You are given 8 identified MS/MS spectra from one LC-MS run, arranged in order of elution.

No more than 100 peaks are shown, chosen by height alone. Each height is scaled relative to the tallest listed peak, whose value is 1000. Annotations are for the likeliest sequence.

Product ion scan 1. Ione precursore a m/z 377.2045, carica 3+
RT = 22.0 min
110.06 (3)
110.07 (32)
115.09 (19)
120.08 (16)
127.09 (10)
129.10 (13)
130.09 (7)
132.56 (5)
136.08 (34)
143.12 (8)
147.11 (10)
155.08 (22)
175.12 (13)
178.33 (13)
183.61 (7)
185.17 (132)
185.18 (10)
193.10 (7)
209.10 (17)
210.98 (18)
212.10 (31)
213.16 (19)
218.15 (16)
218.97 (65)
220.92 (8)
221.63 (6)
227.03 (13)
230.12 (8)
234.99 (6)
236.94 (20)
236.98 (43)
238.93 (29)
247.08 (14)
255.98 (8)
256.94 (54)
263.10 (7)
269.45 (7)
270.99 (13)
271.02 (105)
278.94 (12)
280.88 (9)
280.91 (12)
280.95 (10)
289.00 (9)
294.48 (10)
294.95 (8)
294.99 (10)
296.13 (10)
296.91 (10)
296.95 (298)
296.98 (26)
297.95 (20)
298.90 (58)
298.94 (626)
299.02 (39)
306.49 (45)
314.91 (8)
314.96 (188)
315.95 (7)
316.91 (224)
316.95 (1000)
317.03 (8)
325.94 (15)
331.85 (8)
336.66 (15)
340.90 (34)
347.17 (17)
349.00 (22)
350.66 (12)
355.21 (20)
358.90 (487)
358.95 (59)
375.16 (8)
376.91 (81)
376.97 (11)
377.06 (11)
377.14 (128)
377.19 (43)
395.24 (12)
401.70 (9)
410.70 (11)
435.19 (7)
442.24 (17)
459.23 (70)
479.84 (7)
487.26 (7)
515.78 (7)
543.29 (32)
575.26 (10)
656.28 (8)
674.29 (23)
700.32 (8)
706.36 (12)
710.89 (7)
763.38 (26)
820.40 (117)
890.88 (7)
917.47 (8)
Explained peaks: {"147.11": "y1 +K", "218.15": "y2 +A", "355.21": "y3 +H", "442.24": "y4 +S", "221.63": "y4^2", "543.29": "y5 +T", "706.36": "y6 +Y", "763.38": "y7 +G", "820.40": "y8 +G", "410.70": "y8^2", "917.47": "y9 +P", "459.23": "y9^2", "306.49": "y9^3", "213.16": "b2 +LV", "129.10": "y1-H2O", "130.09": "y1-NH3", "401.70": "y8-H2O^2", "185.17": "a2", "110.07": "imm. H", "136.08": "imm. Y"}
Matches:
#1 LVPGGYTSHAK	0.90
Modified residues: none | Share of listed intensity explained: 13% | Bond coverage: 9 of 10

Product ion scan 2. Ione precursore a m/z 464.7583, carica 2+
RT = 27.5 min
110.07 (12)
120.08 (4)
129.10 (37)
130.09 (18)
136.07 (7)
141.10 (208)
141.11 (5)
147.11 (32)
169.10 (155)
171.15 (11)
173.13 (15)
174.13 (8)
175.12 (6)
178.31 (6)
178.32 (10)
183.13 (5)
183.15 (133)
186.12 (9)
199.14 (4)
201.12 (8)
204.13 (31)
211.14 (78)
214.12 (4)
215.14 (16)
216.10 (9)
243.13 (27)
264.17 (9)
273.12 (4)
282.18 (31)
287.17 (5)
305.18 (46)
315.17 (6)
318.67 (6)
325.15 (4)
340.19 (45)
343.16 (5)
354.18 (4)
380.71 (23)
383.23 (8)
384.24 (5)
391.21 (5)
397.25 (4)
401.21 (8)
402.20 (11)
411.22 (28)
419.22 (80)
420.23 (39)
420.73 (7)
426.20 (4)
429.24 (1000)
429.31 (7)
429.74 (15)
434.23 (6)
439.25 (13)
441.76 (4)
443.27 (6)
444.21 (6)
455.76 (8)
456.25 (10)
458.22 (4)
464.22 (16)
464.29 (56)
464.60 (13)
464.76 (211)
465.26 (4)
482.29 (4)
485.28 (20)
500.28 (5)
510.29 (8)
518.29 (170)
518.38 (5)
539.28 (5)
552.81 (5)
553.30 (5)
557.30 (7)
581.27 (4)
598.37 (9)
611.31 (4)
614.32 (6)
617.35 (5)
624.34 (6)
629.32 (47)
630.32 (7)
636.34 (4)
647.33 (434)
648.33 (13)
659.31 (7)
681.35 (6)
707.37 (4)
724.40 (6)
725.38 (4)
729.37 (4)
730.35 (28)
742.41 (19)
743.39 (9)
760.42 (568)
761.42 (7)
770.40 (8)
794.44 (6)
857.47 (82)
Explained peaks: {"147.11": "y1 +K", "204.13": "y2 +G", "305.18": "y3 +T", "419.22": "y4 +N", "518.29": "y5 +V", "647.33": "y6 +E", "760.42": "y7 +L", "380.71": "y7^2", "857.47": "y8 +P", "429.24": "y8^2", "169.10": "b2 +AP", "282.18": "b3 +L", "411.22": "b4 +E", "510.29": "b5 +V", "624.34": "b6 +N", "725.38": "b7 +T", "129.10": "y1-H2O", "130.09": "y1-NH3", "186.12": "y2-H2O", "287.17": "y3-H2O", "401.21": "y4-H2O", "402.20": "y4-NH3", "500.28": "y5-H2O", "629.32": "y6-H2O", "315.17": "y6-H2O^2", "742.41": "y7-H2O", "743.39": "y7-NH3", "420.23": "y8-H2O^2", "420.73": "y8-NH3^2", "264.17": "b3-H2O", "707.37": "b7-H2O", "141.10": "a2", "383.23": "a4", "455.76": "precursor-H2O^2", "456.25": "precursor-NH3^2", "464.76": "precursor^2", "183.15": "PL-CO internal", "211.14": "PL internal", "214.12": "VN internal", "215.14": "LE-CO internal", "216.10": "NT internal", "243.13": "LE internal", "273.12": "NTG internal", "325.15": "EVN-H2O internal", "340.19": "PLE internal", "343.16": "EVN internal", "439.25": "PLEV internal", "444.21": "EVNT internal", "384.24": "a4 iso1", "429.74": "y8^2 iso1", "465.26": "precursor^2 iso1", "648.33": "y6 iso1", "761.42": "y7 iso1"}
Matches:
#1 APLEVNTGK	0.99
Modified residues: none | Share of listed intensity explained: 91% | Bond coverage: 8 of 8

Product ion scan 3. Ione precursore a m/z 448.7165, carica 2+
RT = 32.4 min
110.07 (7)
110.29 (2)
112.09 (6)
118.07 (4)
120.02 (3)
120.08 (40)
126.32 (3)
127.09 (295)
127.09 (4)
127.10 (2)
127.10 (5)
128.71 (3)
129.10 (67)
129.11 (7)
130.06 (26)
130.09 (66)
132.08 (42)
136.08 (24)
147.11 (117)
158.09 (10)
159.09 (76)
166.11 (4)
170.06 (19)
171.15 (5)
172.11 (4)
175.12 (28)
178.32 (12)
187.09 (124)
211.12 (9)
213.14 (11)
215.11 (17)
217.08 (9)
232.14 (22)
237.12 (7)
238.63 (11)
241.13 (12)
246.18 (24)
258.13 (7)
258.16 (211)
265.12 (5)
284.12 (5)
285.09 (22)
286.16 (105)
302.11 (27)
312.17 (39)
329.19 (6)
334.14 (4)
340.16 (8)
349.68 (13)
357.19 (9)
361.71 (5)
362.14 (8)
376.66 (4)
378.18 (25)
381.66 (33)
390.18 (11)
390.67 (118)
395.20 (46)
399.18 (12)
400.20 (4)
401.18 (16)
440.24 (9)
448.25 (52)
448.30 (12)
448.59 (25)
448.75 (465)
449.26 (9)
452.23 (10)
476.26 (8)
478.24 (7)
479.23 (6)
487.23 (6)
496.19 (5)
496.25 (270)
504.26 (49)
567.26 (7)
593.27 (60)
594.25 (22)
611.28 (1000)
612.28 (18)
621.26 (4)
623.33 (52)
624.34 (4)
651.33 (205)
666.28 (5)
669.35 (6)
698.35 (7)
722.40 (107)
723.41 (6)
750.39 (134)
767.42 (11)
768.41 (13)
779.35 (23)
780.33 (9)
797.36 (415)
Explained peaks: {"175.12": "y1 +R", "232.14": "y2 +G", "395.20": "y3 +Y", "496.25": "y4 +T", "611.28": "y5 +D", "797.36": "y6 +W", "399.18": "y6^2", "286.16": "b2 +VW", "401.18": "b3 +D", "158.09": "y1-NH3", "215.11": "y2-NH3", "378.18": "y3-NH3", "478.24": "y4-H2O", "479.23": "y4-NH3", "593.27": "y5-H2O", "594.25": "y5-NH3", "779.35": "y6-H2O", "780.33": "y6-NH3", "390.18": "y6-H2O^2", "390.67": "y6-NH3^2", "258.16": "a2", "217.08": "DT internal", "237.12": "TY-CO internal", "265.12": "TY internal", "302.11": "WD internal", "112.09": "imm. R-NH3", "129.11": "imm. R", "136.08": "imm. Y", "159.09": "imm. W", "612.28": "y5 iso1"}
Matches:
#1 VWDTYGR	0.99
Modified residues: none | Share of listed intensity explained: 53% | Bond coverage: 6 of 6

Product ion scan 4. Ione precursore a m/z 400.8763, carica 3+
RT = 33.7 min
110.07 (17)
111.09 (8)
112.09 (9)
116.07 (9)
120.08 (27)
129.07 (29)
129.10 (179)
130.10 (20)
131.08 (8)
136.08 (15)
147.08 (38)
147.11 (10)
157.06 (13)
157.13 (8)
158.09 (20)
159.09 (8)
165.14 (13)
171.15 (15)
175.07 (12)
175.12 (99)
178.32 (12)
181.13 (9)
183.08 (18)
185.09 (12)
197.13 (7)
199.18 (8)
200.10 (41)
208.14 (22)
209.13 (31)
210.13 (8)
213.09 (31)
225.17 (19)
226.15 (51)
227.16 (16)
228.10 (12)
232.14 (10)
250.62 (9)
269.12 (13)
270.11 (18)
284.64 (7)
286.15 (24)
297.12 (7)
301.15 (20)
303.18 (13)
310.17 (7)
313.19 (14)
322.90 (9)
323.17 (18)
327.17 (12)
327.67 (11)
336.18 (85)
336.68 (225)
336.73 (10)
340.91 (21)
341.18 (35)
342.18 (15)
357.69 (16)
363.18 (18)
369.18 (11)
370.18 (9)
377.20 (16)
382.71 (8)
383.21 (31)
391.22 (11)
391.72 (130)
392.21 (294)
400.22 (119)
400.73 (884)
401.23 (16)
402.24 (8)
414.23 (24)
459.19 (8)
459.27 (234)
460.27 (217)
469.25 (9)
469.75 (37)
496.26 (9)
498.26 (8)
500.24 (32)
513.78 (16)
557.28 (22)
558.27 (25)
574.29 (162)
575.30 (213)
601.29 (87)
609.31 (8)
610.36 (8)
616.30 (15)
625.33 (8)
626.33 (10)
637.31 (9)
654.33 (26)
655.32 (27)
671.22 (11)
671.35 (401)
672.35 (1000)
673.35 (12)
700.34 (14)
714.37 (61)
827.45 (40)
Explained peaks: {"175.12": "y1 +R", "232.14": "y2 +G", "363.18": "y3 +M", "500.24": "y4 +H", "250.62": "y4^2", "601.29": "y5 +T", "301.15": "y5^2", "714.37": "y6 +I", "357.69": "y6^2", "827.45": "y7 +L", "414.23": "y7^2", "513.78": "y9^2 +AQ", "175.07": "b2 +SS", "158.09": "y1-NH3", "469.25": "y8-H2O^2", "469.75": "y8-NH3^2", "157.06": "b2-H2O", "228.10": "b3-H2O", "147.08": "a2", "110.07": "imm. H", "112.09": "imm. R-NH3"}
Matches:
#1 SSAQLITHMGR	0.90
Modified residues: none | Share of listed intensity explained: 10% | Bond coverage: 8 of 10

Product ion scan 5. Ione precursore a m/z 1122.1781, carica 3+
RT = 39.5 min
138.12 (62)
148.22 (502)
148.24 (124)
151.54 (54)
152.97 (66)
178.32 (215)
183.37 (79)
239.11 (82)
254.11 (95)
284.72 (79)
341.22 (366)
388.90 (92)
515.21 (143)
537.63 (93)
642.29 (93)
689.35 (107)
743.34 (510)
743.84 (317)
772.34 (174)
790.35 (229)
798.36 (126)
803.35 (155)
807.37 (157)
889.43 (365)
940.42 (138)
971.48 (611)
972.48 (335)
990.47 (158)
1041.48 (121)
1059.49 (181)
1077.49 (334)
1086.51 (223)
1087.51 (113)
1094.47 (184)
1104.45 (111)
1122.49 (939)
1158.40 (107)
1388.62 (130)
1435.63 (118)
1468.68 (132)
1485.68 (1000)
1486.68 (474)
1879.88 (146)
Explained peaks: {"341.22": "y3 +PPK", "689.35": "y7", "971.48": "y10 +PNA", "1086.51": "y11 +D", "1388.62": "y14 +SSQ", "1485.68": "y15 +P", "743.34": "y15^2", "807.37": "y16^2 +Q", "790.35": "b7", "889.43": "b8 +V", "990.47": "b9 +T", "1077.49": "b10 +S", "1435.63": "b14", "1879.88": "b18", "940.42": "b18^2", "642.29": "y13-H2O^2", "1468.68": "y15-NH3", "798.36": "y16-H2O^2", "772.34": "b7-H2O", "1059.49": "b10-H2O", "803.35": "b16-H2O^2", "239.11": "TH internal", "515.21": "PSSQD internal", "743.84": "y15^2 iso1", "972.48": "y10 iso1", "1087.51": "y11 iso1", "1486.68": "y15 iso1"}
Matches:
#1 SFMTHSVVTSPSSSSTQQPSSQDPNASSSSPPK	0.90
Modified residues: none | Share of listed intensity explained: 70% | Bond coverage: 12 of 32 | Protein: DUF3074 domain-containing protein (FGENESH: predicted gene_1.642, A0A0K3CCC2)

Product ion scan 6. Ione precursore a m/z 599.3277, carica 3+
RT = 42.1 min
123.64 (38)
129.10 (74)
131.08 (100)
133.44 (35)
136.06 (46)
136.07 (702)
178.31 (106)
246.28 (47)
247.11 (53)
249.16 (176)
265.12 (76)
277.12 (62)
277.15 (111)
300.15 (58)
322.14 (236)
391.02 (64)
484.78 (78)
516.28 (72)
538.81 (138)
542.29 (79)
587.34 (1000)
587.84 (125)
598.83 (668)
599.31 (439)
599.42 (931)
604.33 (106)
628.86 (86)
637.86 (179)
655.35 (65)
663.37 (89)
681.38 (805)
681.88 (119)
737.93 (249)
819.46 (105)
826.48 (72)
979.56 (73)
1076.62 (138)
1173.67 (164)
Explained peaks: {"516.28": "y5", "1076.62": "y10", "538.81": "y10^2", "1173.67": "y11 +P", "587.34": "y11^2", "637.86": "y12^2 +T", "681.38": "y13^2 +S", "737.93": "y14^2 +L", "819.46": "y15^2 +Y", "322.14": "b3 +SAY", "129.10": "y1-H2O", "628.86": "y12-H2O^2", "131.08": "a2", "249.16": "YL-CO internal", "277.15": "YL internal", "136.07": "imm. Y", "587.84": "y11^2 iso1", "681.88": "y13^2 iso1"}
Matches:
#1 SAYLSTPPPRPLPSGQK	0.99
Modified residues: none | Share of listed intensity explained: 59% | Bond coverage: 7 of 16 | Protein: Stress-activated map kinase interacting protein 1 (SIN1)-domain containing protein (FGENESH: predicted gene_10.220, A0A0K3CLE5)

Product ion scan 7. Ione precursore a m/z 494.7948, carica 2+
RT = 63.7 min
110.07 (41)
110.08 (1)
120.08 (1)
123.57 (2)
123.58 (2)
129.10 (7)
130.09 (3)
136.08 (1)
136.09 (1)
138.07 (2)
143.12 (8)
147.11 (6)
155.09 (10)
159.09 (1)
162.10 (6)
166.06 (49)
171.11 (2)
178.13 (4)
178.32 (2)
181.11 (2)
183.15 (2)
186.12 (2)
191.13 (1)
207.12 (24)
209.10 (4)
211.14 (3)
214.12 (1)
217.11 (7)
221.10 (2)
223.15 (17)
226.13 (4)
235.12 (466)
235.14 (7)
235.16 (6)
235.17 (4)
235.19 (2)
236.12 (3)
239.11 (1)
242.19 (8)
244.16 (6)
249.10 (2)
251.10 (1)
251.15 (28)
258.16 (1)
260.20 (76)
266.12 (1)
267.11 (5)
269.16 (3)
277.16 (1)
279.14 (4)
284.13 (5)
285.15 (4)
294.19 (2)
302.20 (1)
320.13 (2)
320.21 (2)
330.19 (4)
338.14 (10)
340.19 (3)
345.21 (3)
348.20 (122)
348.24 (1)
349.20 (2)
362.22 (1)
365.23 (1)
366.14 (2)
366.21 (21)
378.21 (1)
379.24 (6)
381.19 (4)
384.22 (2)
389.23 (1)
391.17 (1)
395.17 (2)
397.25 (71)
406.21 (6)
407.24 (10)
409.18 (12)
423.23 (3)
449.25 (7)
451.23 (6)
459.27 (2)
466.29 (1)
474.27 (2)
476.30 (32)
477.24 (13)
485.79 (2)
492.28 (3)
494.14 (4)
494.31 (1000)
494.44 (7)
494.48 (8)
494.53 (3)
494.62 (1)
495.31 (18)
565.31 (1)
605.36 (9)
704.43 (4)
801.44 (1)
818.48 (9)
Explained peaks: {"147.11": "y1 +K", "244.16": "y2 +P", "345.21": "y3 +T", "492.28": "y4 +F", "605.36": "y5 +L", "704.43": "y6 +V", "818.48": "y7 +N", "466.29": "y8^2 +L", "171.11": "b2 +GL", "285.15": "b3 +N", "384.22": "b4 +V", "129.10": "y1-H2O", "130.09": "y1-NH3", "474.27": "y4-H2O", "801.44": "y7-NH3", "366.21": "b4-H2O", "143.12": "a2", "485.79": "precursor-H2O^2", "120.08": "imm. F"}
Matches:
#1 GLNVLFTPK	0.90
Modified residues: none | Share of listed intensity explained: 4% | Bond coverage: 8 of 8

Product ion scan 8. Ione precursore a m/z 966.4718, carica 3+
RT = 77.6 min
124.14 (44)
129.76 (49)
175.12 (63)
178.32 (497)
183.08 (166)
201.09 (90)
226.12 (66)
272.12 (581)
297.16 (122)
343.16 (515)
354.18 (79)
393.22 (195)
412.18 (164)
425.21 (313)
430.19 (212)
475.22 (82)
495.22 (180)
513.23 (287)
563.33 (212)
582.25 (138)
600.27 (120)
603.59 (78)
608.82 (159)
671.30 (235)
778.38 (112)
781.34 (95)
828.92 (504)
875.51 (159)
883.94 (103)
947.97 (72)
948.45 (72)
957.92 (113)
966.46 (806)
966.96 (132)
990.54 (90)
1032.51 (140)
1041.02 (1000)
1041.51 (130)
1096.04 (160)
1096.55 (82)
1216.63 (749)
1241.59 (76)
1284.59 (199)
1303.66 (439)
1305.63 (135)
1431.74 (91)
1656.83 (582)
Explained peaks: {"175.12": "y1 +R", "393.22": "y3 +FA", "563.33": "y5 +GL", "875.51": "y8 +QAL", "990.54": "y9 +D", "1216.63": "y11 +PE", "608.82": "y11^2", "1303.66": "y12 +S", "1431.74": "y13 +Q", "1656.83": "y15 +PQ", "828.92": "y15^2", "1041.02": "y19^2", "201.09": "b2 +[+42.0106]-SA", "272.12": "b3 +A", "343.16": "b4 +A", "430.19": "b5 +S", "883.94": "y16-H2O^2", "947.97": "y17-H2O^2", "1032.51": "y19-NH3^2", "1096.04": "y20-H2O^2", "183.08": "b2-H2O", "412.18": "b5-H2O", "513.23": "b6-H2O", "600.27": "b7-H2O", "671.30": "b8-H2O", "226.12": "QP internal", "297.16": "AQP internal", "354.18": "QQP internal", "425.21": "QPAQ internal", "1096.55": "y20-H2O^2 iso1"}
Matches:
#1 [+42.0106]-SAAASTSAQPAQQPQQSPEDQALGLFAR	0.99
Modified residues: acetylation on the N-terminus | Share of listed intensity explained: 73% | Bond coverage: 14 of 27 | Protein: Pre-rRNA-processing protein TSR2 (AAT19DRAFT_8400, A0A2T0AH61)

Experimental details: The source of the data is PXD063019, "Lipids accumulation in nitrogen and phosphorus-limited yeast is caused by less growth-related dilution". Species in the dataset: Yarrowia lipolytica and Rhodotorula toruloides. Sample conditions: strain: IFO0880; material: cells; method: label-free data-dependent acquisition, Orbitrap Fusion Lumos. The peptides result from digestion with trypsin. Fragmentation technique: HCD.